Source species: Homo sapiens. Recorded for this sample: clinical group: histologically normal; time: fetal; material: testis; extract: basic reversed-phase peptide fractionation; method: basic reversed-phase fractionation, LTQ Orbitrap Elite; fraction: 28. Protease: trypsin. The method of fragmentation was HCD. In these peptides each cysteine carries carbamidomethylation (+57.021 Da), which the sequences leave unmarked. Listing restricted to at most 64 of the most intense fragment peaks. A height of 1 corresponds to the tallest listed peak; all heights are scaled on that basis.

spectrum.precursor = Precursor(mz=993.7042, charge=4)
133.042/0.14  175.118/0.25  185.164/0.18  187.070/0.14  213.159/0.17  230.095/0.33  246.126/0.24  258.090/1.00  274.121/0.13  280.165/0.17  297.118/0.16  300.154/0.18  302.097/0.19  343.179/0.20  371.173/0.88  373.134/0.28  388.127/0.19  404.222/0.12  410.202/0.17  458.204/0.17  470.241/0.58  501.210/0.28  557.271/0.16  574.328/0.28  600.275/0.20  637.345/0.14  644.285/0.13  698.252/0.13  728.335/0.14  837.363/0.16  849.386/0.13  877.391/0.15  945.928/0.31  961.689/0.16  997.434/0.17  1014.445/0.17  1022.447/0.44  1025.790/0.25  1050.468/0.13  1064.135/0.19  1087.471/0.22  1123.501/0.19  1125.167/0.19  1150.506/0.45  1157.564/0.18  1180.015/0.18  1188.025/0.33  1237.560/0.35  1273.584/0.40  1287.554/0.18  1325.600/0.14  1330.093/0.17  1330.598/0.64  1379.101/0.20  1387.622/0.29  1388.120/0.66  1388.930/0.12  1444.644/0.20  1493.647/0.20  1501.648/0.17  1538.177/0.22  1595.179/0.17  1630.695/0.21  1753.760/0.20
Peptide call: (carb)-SPCIVLADADLDNAVEFAHHGVFYHQGQCCIAASR, probability 99%
PTMs: carbamylation on the N-terminus | Elemental formula: C170H255N51O54S3 | Monoisotopic mass: 3970.7938 Da | Precursor mass error: -1.5 ppm | Intensity explained: 51% | Taxon: Homo sapiens | Measured neutral mass: 3970.788 Da | Order not shown by the fragments: S1-C3, L6-A9, D10-L11, N13-A14, F17-A18, G21-Y24, G27-Q28, C29-I31, A32-S34
Annotation: 371.173 is int(PCI); 1388.120 is y24^2 13C; 470.241 is int(PCIV); 1150.506 is y10; 1022.447 is y9; 1237.560 is y21^2; 1188.025 is y20^2; 945.928 is y16^2; 1387.622 is y24^2; 501.210 is b4; 373.134 is int(ADAD); 175.118 is y1; 600.275 is b5; 1379.101 is y24-NH3^2; 1753.760 is y15; 388.127 is b3; 1123.501 is y19^2; 302.097 is int(DAD); 1287.554 is y11; 300.154 is int(LAD); 410.202 is int(VFY); 1330.093 is y23^2; 1501.648 is y26^2; 1014.445 is y17^2; 837.363 is y7; 877.391 is y15^2; 133.042 is imm C(cam); 644.285 is y11^2; 404.222 is y4